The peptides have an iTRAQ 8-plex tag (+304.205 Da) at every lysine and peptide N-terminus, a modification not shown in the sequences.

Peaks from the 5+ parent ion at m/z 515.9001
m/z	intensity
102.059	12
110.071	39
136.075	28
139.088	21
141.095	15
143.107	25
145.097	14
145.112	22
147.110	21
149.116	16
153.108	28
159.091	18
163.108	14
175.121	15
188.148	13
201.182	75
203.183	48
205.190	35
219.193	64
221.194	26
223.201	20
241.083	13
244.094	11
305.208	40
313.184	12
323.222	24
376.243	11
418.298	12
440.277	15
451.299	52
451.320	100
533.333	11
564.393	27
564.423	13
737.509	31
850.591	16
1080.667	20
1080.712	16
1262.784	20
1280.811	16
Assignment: KLTELSMQDEEVIK
ID confidence: probable, 90%
Runners-up: -
PTMs: only the fixed ones
Calculated monoisotopic mass: 2574.4707 Da
Intensity explained: 26%
Cleavages seen: 6 of 13
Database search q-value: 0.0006
Source protein: Mitochondrial import inner membrane translocase subunit (TIMM10, A0ABI7ZAG0)
Location: 68-81
Species: Felis catus
Neutral mass: 2574.464 Da
Order taken from the database: T3-E4, L5-S6, M7-V12
Assigned peaks: y1 = 451.320 | y2 = 564.393 | b1 = 737.509 | b2 = 850.591 | b4 = 1080.667 | b6 = 1280.811 | b6-H2O = 1262.784 | intact tag = 305.208

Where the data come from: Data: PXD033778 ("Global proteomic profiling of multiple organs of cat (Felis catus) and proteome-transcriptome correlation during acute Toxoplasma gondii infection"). The biological source of the sample is Felis catus. Sample details: time: 7 days post-infection. Proteolytic enzyme: trypsin. Which instrument? TripleTOF 5600.